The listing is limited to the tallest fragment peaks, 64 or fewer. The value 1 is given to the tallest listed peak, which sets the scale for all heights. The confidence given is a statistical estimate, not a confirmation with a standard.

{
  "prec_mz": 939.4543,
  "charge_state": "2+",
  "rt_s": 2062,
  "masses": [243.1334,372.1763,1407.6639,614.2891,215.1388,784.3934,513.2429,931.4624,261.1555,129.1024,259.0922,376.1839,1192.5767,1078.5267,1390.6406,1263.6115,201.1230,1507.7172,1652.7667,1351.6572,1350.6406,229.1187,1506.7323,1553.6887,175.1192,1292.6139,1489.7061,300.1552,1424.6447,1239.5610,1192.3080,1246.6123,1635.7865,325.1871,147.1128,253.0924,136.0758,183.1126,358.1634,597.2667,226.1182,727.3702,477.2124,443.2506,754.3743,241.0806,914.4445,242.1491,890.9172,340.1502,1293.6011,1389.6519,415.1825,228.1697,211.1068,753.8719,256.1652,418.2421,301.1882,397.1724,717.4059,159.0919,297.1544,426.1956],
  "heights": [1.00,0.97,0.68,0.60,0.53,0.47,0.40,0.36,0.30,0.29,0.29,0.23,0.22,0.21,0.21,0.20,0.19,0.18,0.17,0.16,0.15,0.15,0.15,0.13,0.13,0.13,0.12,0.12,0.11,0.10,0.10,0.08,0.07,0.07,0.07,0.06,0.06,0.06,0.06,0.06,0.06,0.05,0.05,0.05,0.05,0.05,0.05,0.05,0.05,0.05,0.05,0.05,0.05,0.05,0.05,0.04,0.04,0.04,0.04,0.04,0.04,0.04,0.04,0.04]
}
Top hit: IEEVGSANFFGITHDNK (very strong)
PTMs: none
Bond coverage: 15 of 16
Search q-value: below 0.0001
Precursor neutral mass: 1876.894 Da
Peaks accounted for:
m/z 129.1024: y1-H2O
m/z 147.1128: y1
m/z 201.1230: int(EV-CO)
m/z 211.1068: int(EV-H2O)
m/z 215.1388: a2
m/z 229.1187: int(EV)
m/z 241.0806: int(EE-H2O)
m/z 243.1334: b2
m/z 253.0924: int(HD)
m/z 259.0922: int(EE)
m/z 261.1555: y2
m/z 340.1502: int(EEV-H2O)
m/z 358.1634: int(EEV)
m/z 372.1763: b3
m/z 376.1839: y3
m/z 415.1825: int(EEVG)
m/z 513.2429: y4
m/z 597.2667: y5-NH3
m/z 614.2891: y5
m/z 727.3702: y6
m/z 753.8719: y14++
m/z 754.3743: y14++ isotope
m/z 784.3934: y7
m/z 914.4445: y8-NH3
m/z 931.4624: y8
m/z 1078.5267: y9
m/z 1192.5767: y10
m/z 1246.6123: b12-H2O
m/z 1263.6115: y11
m/z 1350.6406: y12
m/z 1389.6519: y13-H2O
m/z 1390.6406: y13-NH3
m/z 1407.6639: y13
m/z 1489.7061: y14-NH3
m/z 1506.7323: y14
m/z 1635.7865: y15

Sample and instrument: Proteolytic enzyme: trypsin. The data come from Q Exactive.